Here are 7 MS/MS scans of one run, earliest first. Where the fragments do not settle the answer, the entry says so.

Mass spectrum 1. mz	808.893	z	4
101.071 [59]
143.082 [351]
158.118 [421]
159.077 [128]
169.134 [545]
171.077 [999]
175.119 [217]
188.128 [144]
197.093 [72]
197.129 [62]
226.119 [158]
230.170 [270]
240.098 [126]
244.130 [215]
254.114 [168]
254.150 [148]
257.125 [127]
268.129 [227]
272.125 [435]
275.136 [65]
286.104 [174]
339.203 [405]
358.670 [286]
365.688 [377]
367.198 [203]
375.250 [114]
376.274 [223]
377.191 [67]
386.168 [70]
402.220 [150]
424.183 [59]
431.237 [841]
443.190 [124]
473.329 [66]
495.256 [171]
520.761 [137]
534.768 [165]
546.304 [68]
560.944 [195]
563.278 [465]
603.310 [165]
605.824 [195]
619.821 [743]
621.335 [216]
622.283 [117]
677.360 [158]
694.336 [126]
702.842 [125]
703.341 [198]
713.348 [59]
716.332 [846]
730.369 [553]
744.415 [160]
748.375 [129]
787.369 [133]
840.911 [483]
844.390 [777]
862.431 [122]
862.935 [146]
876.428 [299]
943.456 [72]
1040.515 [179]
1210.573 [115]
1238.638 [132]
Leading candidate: [TMT6plex]-GDRGDP[Oxidation]GPAGLP[Oxidation]GSQGAP[Oxidation]GTP[Oxidation]GPVGAP[Oxidation]GDAGQR (fair, 65%)
Peak identities: 175.12 -> y1, 431.24 -> y4, 716.33 -> y7, 358.67 -> y7^2, 787.37 -> y8, 844.39 -> y9, 943.46 -> y10, 1040.52 -> y11, 520.76 -> y11^2, 1210.57 -> y13, 402.22 -> b2, 730.37 -> b5, 365.69 -> b5^2, 534.77 -> b9^2, 563.28 -> b10^2, 1238.64 -> b11, 619.82 -> b11^2, 748.38 -> b14^2, 840.91 -> b16^2, 876.43 -> b17^2, 713.35 -> b5-NH3, 143.08 -> internal P[Oxidation]G-CO, 159.08 -> internal GT, 169.13 -> internal PV-CO, 171.08 -> internal P[Oxidation]G, 197.13 -> internal PV, 226.12 -> internal GPA, 254.11 -> internal P[Oxidation]GT-H2O, 254.15 -> internal GPV, 257.13 -> internal QGA, 268.13 -> internal P[Oxidation]GP, 272.13 -> internal P[Oxidation]GT, 286.10 -> internal GDP[Oxidation], 339.20 -> internal PAGL, 367.20 -> internal P[Oxidation]GPV, 386.17 -> internal P[Oxidation]GSQ, 443.19 -> internal P[Oxidation]GSQG, 495.26 -> internal P[Oxidation]GPVGA, 101.07 -> immonium Q, 230.17 -> tag ion

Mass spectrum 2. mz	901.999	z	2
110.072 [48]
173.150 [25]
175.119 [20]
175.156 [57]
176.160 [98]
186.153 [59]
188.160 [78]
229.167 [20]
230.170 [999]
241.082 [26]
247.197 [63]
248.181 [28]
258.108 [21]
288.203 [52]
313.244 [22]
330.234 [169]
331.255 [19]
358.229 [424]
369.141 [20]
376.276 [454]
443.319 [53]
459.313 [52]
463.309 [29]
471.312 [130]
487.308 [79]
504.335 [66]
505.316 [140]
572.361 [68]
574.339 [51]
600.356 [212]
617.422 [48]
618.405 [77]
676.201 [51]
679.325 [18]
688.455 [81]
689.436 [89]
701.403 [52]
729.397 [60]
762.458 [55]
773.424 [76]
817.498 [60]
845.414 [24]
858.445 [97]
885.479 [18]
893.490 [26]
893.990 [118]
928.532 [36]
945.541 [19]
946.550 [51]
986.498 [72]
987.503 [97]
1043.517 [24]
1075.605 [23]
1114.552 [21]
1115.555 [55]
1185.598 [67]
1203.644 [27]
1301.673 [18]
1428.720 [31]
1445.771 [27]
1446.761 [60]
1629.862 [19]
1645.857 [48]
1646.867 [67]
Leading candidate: [TMT6plex]-QLEEEQQALQ[Deamidated]K[TMT6plex] (firm, 98%)
Mods: a TMT 6/10/11-plex tag on the N-terminus, deamidation on Q10 and a TMT 6/10/11-plex tag on K11
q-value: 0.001
Protein: Tropomyosin beta chain (Tpm2, P58774)
Peak identities: 376.28 -> y1, 505.32 -> y2, 618.41 -> y3, 689.44 -> y4, 817.50 -> y5, 1203.64 -> y8, 1445.77 -> y10, 358.23 -> b1, 471.31 -> b2, 600.36 -> b3, 729.40 -> b4, 858.45 -> b5, 986.50 -> b6, 1114.55 -> b7, 1185.60 -> b8, 487.31 -> y2-H2O, 928.53 -> y6-NH3, 330.23 -> a1, 443.32 -> a2, 572.36 -> a3, 701.40 -> a4, 893.49 -> prec-NH3^2, 258.11 -> internal EQ, 230.17 -> tag ion

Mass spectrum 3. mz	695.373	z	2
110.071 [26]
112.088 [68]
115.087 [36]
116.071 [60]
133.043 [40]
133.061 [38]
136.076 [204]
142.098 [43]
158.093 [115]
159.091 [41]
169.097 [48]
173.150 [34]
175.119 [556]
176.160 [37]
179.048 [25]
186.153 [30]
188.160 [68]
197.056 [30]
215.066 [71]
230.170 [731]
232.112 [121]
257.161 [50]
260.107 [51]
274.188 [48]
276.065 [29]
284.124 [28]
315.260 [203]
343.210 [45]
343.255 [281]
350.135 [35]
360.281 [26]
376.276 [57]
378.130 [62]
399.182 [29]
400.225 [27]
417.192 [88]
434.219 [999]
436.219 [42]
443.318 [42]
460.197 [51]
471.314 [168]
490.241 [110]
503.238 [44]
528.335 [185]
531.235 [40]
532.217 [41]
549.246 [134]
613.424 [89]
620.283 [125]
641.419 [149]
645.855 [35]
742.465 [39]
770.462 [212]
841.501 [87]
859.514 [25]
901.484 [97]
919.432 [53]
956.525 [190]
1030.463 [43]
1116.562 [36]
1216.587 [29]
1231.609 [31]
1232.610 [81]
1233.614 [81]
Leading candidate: [TMT6plex]-LQGLEAN[Deamidated]C[Carbamidomethyl]VR (firm, 99%)
Mods: a TMT 6/10/11-plex tag on the N-terminus, deamidation on N7 and carbamidomethylation on C8
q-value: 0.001
Protein: Pre-B-cell leukemia transcription factor-interacting protein 1 (Pbxip1, Q3TVI8)
Peak identities: 175.12 -> y1, 274.19 -> y2, 434.22 -> y3, 549.25 -> y4, 620.28 -> y5, 919.43 -> y8, 343.26 -> b1, 471.31 -> b2, 528.34 -> b3, 641.42 -> b4, 770.46 -> b5, 841.50 -> b6, 956.53 -> b7, 1116.56 -> b8, 158.09 -> y1-NH3, 257.16 -> y2-NH3, 417.19 -> y3-NH3, 531.24 -> y4-H2O, 532.22 -> y4-NH3, 1030.46 -> y9-NH3, 315.26 -> a1, 443.32 -> a2, 613.42 -> a4, 742.47 -> a5, 232.11 -> internal C[Carbamidomethyl]V-CO, 260.11 -> internal C[Carbamidomethyl]V, 276.07 -> internal N[Deamidated]C[Carbamidomethyl], 112.09 -> immonium R-NH3, 133.04 -> immonium C(cam), 230.17 -> tag ion

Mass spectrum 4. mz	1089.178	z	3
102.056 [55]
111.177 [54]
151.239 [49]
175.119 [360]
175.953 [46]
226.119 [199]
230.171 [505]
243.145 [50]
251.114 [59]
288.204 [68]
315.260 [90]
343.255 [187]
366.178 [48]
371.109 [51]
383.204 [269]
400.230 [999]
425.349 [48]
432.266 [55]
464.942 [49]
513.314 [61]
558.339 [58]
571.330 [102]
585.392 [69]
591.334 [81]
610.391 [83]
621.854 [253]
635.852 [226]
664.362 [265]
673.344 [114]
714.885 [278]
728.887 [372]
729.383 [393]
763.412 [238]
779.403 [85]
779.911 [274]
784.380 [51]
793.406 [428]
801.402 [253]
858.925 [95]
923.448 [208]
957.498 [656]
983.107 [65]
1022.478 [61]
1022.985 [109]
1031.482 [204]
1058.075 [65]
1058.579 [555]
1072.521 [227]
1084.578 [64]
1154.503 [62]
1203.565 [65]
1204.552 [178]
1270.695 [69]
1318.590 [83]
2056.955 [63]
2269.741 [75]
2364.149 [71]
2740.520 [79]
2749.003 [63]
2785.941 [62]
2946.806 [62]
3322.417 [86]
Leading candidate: [TMT6plex]-IQRPSTTQEGEEMETDMDGVQC[Carbamidomethyl]IPQR picked at isotope +1 (firm, 99%)
Mods: a TMT 6/10/11-plex tag on the N-terminus and carbamidomethylation on C22
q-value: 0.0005
Protein: E3 ubiquitin-protein ligase HUWE1 (Huwe1, Q7TMY8)
Peak identities: 175.12 -> y1, 400.23 -> y3, 513.31 -> y4, 673.34 -> y5, 801.40 -> y6, 957.50 -> y8, 1072.52 -> y9, 1203.57 -> y10, 1318.59 -> y11, 343.26 -> b1, 571.33 -> b8^2, 1270.70 -> b9, 635.85 -> b9^2, 664.36 -> b10^2, 728.89 -> b11^2, 793.41 -> b12^2, 858.93 -> b13^2, 923.45 -> b14^2, 1031.48 -> b16^2, 383.20 -> y3-NH3, 784.38 -> y6-NH3, 610.39 -> b3-NH3, 1022.48 -> b16-H2O^2, 315.26 -> a1, 226.12 -> internal PQ, 102.06 -> immonium E, 230.17 -> tag ion, 729.38 -> b11^2 iso1, 1022.99 -> b16-H2O^2 iso1

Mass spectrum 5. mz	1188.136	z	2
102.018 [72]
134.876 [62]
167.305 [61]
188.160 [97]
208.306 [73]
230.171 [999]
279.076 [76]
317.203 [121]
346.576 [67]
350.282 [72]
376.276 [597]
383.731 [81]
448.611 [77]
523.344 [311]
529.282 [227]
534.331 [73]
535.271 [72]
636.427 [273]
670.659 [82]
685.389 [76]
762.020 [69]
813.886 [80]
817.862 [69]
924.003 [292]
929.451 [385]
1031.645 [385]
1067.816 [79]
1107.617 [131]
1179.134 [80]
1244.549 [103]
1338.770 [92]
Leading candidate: [TMT6plex]-SPDREDGEEVPAGGILFK[TMT6plex] picked at isotope +1 (firm, 99%)
Mods: a TMT 6/10/11-plex tag on the N-terminus and a TMT 6/10/11-plex tag on K18
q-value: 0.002
Protein: Synemin (Synm, Q70IV5)
Peak identities: 376.28 -> y1, 523.34 -> y2, 636.43 -> y3, 1031.65 -> y8, 317.20 -> b1, 529.28 -> b3, 685.39 -> b4, 929.45 -> b6, 1244.55 -> b9, 1179.13 -> prec-NH3^2, 230.17 -> tag ion

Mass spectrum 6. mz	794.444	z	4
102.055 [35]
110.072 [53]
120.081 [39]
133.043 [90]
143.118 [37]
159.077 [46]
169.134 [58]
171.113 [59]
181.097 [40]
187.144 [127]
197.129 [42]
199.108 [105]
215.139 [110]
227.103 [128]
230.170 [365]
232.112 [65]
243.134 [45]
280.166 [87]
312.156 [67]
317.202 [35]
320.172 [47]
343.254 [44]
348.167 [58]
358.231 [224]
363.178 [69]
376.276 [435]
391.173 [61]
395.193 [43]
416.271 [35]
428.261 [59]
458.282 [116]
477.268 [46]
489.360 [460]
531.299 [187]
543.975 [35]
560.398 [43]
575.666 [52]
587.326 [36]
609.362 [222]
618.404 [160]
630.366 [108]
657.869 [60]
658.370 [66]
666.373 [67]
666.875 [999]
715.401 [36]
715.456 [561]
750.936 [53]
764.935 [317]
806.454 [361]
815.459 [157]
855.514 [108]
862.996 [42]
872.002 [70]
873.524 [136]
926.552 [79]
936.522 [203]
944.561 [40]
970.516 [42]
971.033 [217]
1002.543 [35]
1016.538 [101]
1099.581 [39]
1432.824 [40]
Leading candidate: [TMT6plex]-SVDVTEK[TMT6plex]DPVTLEC[Carbamidomethyl]VVAGTPELK[TMT6plex] picked at isotope +1 (firm, 99%)
Mods: a TMT 6/10/11-plex tag on the N-terminus, a TMT 6/10/11-plex tag on K7, carbamidomethylation on C14 and a TMT 6/10/11-plex tag on K23
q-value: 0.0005
Protein: Titin (Ttn, A2ASS6)
Peak identities: 376.28 -> y1, 489.36 -> y2, 618.40 -> y3, 715.46 -> y4, 358.23 -> y4^2, 873.52 -> y6, 944.56 -> y7, 317.20 -> b1, 416.27 -> b2, 531.30 -> b3, 630.37 -> b4, 609.36 -> b7^2, 666.88 -> b8^2, 715.40 -> b9^2, 764.94 -> b10^2, 815.46 -> b11^2, 872.00 -> b12^2, 936.52 -> b13^2, 1016.54 -> b14^2, 855.51 -> y6-H2O, 428.26 -> y6-H2O^2, 926.55 -> y7-H2O, 970.52 -> y16-NH3^2, 657.87 -> b8-H2O^2, 806.45 -> b11-H2O^2, 863.00 -> b12-H2O^2, 143.12 -> internal VA-CO, 159.08 -> internal GT, 169.13 -> internal PV-CO, 171.11 -> internal VA, 181.10 -> internal TP-H2O, 187.14 -> internal TL-CO, 197.13 -> internal PV, 199.11 -> internal TP, 215.14 -> internal TL, 227.10 -> internal PE, 243.13 -> internal LE, 312.16 -> internal DPV, 102.06 -> immonium E, 133.04 -> immonium C(cam), 230.17 -> tag ion, 658.37 -> b8-H2O^2 iso1

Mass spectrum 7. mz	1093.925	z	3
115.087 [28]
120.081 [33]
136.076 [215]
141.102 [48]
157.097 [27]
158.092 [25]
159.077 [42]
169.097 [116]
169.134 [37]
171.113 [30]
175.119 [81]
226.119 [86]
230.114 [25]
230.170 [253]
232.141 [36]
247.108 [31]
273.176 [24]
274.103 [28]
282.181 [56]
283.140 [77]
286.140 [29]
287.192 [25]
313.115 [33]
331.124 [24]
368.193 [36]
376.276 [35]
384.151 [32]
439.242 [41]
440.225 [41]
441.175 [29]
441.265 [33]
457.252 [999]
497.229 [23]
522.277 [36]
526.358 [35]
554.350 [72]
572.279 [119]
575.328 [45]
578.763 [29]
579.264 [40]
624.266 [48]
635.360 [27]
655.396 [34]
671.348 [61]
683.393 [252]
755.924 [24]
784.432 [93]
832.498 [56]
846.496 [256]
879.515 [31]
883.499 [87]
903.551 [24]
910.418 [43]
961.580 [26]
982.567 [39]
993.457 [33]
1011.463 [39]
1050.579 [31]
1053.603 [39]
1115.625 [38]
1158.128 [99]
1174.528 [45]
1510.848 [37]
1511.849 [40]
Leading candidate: [TMT6plex]-YELC[Carbamidomethyl]DTYPALLVVPANIPDEELK[TMT6plex]R picked at isotope +3 (good, 85%)
Mods: a TMT 6/10/11-plex tag on the N-terminus, carbamidomethylation on C4 and a TMT 6/10/11-plex tag on K23
Peak identities: 175.12 -> y1, 903.55 -> y5, 1115.63 -> y7, 1510.85 -> y11, 755.92 -> y11^2, 522.28 -> b2, 635.36 -> b3, 910.42 -> b5, 1011.46 -> b6, 1174.53 -> b7, 158.09 -> y1-NH3, 993.46 -> b6-H2O, 282.18 -> internal PAL, 283.14 -> internal PAN, 136.08 -> immonium Y, 230.17 -> tag ion, 1511.85 -> y11 iso1

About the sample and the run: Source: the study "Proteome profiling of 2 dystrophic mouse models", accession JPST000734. The material is from Mus musculus. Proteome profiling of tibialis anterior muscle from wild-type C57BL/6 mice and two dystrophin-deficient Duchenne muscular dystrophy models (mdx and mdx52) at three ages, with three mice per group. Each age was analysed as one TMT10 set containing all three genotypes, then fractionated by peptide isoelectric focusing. Recorded for this sample: strain: C57BL/6 background; material: tibialis anterior muscle; health: mixed: healthy and Duchenne muscular dystrophy models; multiplexed genotypes: wild type, mdx, mdx52 (3 mice each); fraction: IEF fraction 27. Proteins were subjected to digestion with trypsin. The fragmentation method was HCD, and the measurements were made on Q Exactive.